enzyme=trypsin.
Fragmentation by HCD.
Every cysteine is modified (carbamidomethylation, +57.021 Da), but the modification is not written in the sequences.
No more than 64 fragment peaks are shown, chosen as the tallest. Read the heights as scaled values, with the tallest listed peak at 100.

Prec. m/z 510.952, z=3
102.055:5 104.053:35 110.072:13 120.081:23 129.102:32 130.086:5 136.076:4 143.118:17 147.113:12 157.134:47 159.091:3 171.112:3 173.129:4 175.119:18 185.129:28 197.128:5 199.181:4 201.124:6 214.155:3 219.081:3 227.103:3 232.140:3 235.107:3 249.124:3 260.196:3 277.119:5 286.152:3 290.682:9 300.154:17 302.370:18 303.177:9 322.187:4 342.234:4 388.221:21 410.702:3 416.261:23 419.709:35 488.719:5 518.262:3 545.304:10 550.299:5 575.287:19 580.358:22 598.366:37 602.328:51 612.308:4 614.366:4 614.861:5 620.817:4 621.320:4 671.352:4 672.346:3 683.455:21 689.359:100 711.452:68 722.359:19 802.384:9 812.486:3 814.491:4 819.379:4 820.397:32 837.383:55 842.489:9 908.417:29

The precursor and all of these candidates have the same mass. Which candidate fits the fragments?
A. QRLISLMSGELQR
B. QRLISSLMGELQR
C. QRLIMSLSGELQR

A, namely QRLISLMSGELQR. Matched b and y ions by option: 11 for A, 6 for B and 7 for C.

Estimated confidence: confident
Assignments: 102.055 immonium E, 104.053 immonium M, 173.129 int(IS-CO), 175.119 y1, 201.124 int(IS), 219.081 int(MS), 286.152 y2-NH3, 290.682 b5-H2O²⁺, 300.154 int(GEL), 303.177 y2, 410.702 y7²⁺, 416.261 y3, 545.304 y4, 580.358 b5-H2O, 598.366 b5, 602.328 y5, 671.352 y6-H2O, 683.455 a6, 689.359 y6, 711.452 b6, 802.384 y7-H2O, 814.491 a7, 820.397 y7, 842.489 b7